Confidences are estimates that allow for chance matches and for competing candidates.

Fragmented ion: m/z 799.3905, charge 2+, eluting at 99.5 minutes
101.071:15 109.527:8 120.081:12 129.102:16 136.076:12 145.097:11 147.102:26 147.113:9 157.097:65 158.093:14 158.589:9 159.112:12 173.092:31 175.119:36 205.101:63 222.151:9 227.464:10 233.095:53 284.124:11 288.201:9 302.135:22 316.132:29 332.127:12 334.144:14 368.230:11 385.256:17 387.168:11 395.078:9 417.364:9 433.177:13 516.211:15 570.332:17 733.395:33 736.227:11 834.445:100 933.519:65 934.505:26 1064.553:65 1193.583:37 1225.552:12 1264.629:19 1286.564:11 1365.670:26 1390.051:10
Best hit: TMTAEMVTYNAPLR (99%)
Calculated mass: 1596.7640 Da | Error: +1.5 ppm | Backbone bonds with an ion: 11 of 13 | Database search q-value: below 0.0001
Peak assignments: [(136.076, "immonium Y"), (145.097, "internal TA-CO"), (158.093, "y1-NH3+"), (173.092, "internal TA"), (175.119, "y1+"), (205.101, "a2+"), (233.095, "b2+"), (284.124, "internal TAE-H2O"), (288.201, "y2+"), (302.135, "internal TAE"), (316.132, "b3-H2O+"), (332.127, "internal AEM"), (334.144, "b3+"), (368.230, "y3-NH3+"), (385.256, "y3+"), (387.168, "b4-H2O+"), (433.177, "internal MTAE"), (516.211, "b5-H2O+"), (570.332, "y5+"), (733.395, "y6+"), (834.445, "y7+"), (933.519, "y8+"), (1064.553, "y9+"), (1193.583, "y10+"), (1264.629, "y11+"), (1365.670, "y12+")]

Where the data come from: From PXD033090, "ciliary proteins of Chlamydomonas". In terms of species, the sample is from Chlamydomonas reinhardtii. Recorded for this sample: strain: 21gr (CC-1690, mt+); genotype: wild type; material: cilia. The protease here was trypsin. Recorded with HCD fragmentation (instrument: Q Exactive HF).